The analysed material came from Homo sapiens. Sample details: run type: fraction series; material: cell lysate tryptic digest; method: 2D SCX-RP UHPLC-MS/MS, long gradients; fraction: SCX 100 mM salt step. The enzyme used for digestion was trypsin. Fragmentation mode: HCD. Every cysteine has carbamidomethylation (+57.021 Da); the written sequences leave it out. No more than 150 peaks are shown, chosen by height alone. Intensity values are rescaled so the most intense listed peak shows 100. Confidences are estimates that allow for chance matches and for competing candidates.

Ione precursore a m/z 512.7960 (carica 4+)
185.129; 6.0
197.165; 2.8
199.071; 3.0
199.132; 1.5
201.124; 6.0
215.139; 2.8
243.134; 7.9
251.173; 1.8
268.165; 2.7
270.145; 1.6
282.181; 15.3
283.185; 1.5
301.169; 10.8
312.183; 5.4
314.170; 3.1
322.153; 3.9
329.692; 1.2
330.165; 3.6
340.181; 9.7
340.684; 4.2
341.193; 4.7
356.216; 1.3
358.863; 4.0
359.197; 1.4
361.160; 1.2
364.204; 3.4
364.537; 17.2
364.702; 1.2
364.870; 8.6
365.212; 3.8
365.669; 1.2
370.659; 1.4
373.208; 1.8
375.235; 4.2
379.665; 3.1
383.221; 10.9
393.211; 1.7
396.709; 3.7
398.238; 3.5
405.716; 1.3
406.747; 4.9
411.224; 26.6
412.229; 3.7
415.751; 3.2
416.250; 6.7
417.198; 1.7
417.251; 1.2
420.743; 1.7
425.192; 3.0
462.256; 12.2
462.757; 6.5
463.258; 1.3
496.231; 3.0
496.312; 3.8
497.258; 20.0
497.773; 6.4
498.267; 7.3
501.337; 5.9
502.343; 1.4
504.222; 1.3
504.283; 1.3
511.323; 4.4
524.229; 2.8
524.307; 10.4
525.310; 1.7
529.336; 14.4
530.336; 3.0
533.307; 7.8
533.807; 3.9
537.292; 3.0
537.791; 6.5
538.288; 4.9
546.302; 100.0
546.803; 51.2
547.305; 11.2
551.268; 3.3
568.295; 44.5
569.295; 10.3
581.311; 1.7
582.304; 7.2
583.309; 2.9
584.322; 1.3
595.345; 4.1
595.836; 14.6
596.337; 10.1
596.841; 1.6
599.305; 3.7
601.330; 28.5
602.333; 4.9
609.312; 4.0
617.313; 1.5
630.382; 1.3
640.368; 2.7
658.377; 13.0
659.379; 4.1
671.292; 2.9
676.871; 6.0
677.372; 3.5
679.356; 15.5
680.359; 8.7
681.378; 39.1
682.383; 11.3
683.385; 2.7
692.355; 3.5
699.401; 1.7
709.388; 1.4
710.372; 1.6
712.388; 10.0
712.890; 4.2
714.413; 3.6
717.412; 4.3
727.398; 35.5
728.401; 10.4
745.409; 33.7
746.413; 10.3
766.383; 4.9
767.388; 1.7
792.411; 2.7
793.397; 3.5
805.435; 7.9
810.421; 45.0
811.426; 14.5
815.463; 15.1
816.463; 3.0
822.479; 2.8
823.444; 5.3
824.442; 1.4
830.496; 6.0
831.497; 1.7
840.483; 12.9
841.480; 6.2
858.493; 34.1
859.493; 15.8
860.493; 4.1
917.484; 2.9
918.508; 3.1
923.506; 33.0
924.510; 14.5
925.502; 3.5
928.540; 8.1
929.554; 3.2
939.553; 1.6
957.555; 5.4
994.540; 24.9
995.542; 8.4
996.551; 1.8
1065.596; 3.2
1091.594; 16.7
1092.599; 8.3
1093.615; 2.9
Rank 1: KISSIQ[Deamidated]SIVPALEIANAHR (very strong)
Mods: deamidation on Q6
Molecular formula: C90H154N26O28
Error: +6.0 ppm
Protein: 60 kDa heat shock protein, mitochondrial (HSPD1, P10809)
Protein positions: 250-268
Protein's organism: Homo sapiens
Labelled peaks:
- 185.129: internal AL
- 201.124: internal IS
- 215.139: internal IQ[Deamidated]-CO
- 243.134: internal IQ[Deamidated]
- 268.165: internal VPA
- 282.181: internal PAL
- 283.185: internal PAL 13C
- 314.170: internal ALE
- 329.692: b6 2+
- 330.165: internal SIQ[Deamidated]
- 341.193: y6 2+
- 356.216: internal LEI
- 364.204: b7-H2O 2+
- 364.537: y10 3+
- 364.702: b7-H2O 2+ 13C
- 364.870: y10 3+ 13C
- 373.208: b7 2+
- 396.709: y7-H2O 2+
- 398.238: b4-H2O
- 405.716: y7 2+
- 411.224: internal PALE
- 412.229: internal PALE 13C
- 416.250: b4
- 417.198: internal SSIQ[Deamidated]
- 417.251: b4 13C
- 420.743: b8-H2O 2+
- 462.256: y8 2+
- 462.757: y8 2+ 13C
- 463.258: y8 2+ 13C2
- 497.258: y4
- 497.773: y9 2+
- 501.337: a5
- 502.343: a5 13C
- 524.307: internal PALEI
- 525.310: internal PALEI 13C
- 529.336: b5
- 530.336: b5 13C
- 537.292: y10-H2O 2+
- 537.791: y10-NH3 2+
- 538.288: y10-NH3 2+ 13C
- 546.302: y10 2+
- 546.803: y10 2+ 13C
- 547.305: y10 2+ 13C2
- 551.268: y5-NH3
- 568.295: y5
- 569.295: y5 13C
- 595.345: internal PALEIA
- 595.836: y11 2+
- 596.337: y11 2+ 13C
- 596.841: y11 2+ 13C2
- 630.382: a6
- 640.368: b6-H2O
- 658.377: b6
- 659.379: b6 13C
- 681.378: y6
- 682.383: y6 13C
- 683.385: prec 3+
- 717.412: a7
- 727.398: b7-H2O
- 728.401: b7-H2O 13C
- 745.409: b7
- 746.413: b7 13C
- 792.411: y7-H2O
- 793.397: y7-NH3
- 810.421: y7
- 811.426: y7 13C
- 830.496: a8
- 831.497: a8 13C
- 840.483: b8-H2O
- 841.480: b8-H2O 13C
- 858.493: b8
- 859.493: b8 13C
- 860.493: b8 13C2
- 923.506: y8
- 924.510: y8 13C
- 939.553: b9-H2O
- 957.555: b9
- 994.540: y9
- 995.542: y9 13C
- 996.551: y9 13C2
- 1091.594: y10
- 1092.599: y10 13C